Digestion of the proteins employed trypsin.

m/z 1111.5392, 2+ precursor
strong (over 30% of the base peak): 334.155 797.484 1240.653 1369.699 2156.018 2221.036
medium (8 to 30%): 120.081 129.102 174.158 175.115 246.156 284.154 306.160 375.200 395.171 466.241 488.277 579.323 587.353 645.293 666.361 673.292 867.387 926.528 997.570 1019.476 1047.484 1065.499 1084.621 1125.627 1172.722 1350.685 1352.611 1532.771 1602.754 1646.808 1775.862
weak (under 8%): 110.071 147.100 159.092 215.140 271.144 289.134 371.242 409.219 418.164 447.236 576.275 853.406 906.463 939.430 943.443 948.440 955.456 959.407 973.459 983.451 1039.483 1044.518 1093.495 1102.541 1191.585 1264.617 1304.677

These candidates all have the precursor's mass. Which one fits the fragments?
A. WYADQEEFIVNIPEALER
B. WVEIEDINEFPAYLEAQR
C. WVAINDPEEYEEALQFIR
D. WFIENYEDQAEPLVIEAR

Option D.

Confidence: very strong, 99%
Ion assignments: F immonium (120.08); W immonium (159.09); y_2 (246.16); a_2 (306.16); b_2 (334.16); y_3 (375.20); b_3 (447.24); y_4 (488.28); b_4 (576.28); y_5 (587.35); b_5-17 (673.29); y_7 (797.48); y_8 (926.53); y_9 (997.57); parent-18^2+ (1102.54); y_10 (1125.63); y_11 (1240.65); y_12 (1369.70); y_13 (1532.77); y_14 (1646.81); y_15 (1775.86)